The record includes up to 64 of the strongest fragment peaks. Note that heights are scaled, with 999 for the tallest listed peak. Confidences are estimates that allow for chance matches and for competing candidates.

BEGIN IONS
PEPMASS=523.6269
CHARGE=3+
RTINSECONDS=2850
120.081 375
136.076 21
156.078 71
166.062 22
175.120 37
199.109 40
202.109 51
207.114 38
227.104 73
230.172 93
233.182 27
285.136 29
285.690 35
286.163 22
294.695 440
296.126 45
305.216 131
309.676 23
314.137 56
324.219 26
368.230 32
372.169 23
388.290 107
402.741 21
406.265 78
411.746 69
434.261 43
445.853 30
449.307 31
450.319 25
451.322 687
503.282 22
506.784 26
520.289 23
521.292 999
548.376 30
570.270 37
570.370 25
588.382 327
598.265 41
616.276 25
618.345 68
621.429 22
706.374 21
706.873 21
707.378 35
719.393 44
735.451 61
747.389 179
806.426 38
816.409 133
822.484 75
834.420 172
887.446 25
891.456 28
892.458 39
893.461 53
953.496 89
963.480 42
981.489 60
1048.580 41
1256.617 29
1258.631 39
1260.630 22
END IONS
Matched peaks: y1 at 451.322 | y2 at 588.382 | y2++ at 294.695 | y3 at 735.451 | y3++ at 368.230 | y4 at 822.484 | y4++ at 411.746 | y6 at 1048.580 | b1 at 406.265 | b2 at 521.292 | b3 at 618.345 | b4 at 747.389 | b5 at 834.420 | b6 at 981.489 | y2-H2O at 570.370 | y4-H2O++ at 402.741 | b2-H2O at 503.282 | b5-H2O at 816.409 | b6-H2O at 963.480 | a4 at 719.393 | a5 at 806.426 | a6 at 953.496 | internal PE-CO at 199.109 | internal PE at 227.104 | internal FH at 285.136 | internal PES-H2O at 296.126 | internal PES at 314.137 | internal SFH at 372.169 | internal PESFH at 598.265 | immonium F at 120.081 | cleaved tag at 305.216
Likeliest peptide: [TMTpro]-TDPESFHK[TMTpro] [0.99]
Mods: a TMTpro tag on the N-terminus and a TMTpro tag on K8
Elemental formula: C58[13C]14H111N13[15N]4O21
Calculated mass: 1567.8492 Da
Precursor mass error: +6.2 ppm
Bonds covered: 7 of 7
Source protein: Neuroblastoma amplified sequence (Nbas, E9Q411)
Protein's organism: Mus musculus
Observed mass: 1567.859 Da
Order not shown by the fragments: none

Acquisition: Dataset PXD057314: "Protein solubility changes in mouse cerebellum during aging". Species of origin: Mus musculus. Sample conditions: run type: fraction series; material: cerebellum; fraction: 64. The peptides result from digestion with trypsin. For these measurements the instrument was Orbitrap Exploris 480 and fragmentation was done by HCD.